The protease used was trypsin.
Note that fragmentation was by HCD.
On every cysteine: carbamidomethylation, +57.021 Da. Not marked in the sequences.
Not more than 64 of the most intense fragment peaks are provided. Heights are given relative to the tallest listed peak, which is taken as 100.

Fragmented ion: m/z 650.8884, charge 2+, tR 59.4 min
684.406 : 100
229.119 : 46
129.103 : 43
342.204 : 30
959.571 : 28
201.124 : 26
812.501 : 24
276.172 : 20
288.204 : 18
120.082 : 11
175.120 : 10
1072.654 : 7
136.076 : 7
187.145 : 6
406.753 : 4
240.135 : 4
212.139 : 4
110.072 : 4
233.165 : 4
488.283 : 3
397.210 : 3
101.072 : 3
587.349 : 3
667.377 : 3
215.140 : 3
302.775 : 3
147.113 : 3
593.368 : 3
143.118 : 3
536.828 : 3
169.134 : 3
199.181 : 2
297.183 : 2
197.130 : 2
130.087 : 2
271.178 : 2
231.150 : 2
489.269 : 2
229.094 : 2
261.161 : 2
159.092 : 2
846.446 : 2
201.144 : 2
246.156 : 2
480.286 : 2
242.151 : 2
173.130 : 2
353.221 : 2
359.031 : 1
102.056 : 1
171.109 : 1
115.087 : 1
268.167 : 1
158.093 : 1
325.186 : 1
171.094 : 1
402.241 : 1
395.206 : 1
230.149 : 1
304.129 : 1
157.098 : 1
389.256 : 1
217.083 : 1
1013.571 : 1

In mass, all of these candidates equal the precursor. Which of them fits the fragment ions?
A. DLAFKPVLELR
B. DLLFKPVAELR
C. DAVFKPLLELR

B, which is DLLFKPVAELR.

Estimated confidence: 0.99
Fragment annotation: y1 = 175.120, y2 = 288.204, y4 = 488.283, y5 = 587.349, y6 = 684.406, y7 = 812.501, y7 2+ = 406.753, y8 = 959.571, y8 2+ = 480.286, y9 = 1072.654, y9 2+ = 536.828, y10 2+ = 593.368, b2 = 229.119, b3 = 342.204, b4 = 489.269, b9 = 1013.571, y1-NH3 = 158.093, y2-NH3 = 271.178, y6-NH3 = 667.377, a2 = 201.124, int PV-CO = 169.134, int PV = 197.130, int LF-CO = 233.165, int LF = 261.161, int PVA = 268.167, int FK = 276.172, int LFK = 389.256, int PVAE = 397.210, imm. E = 102.056, imm. F = 120.082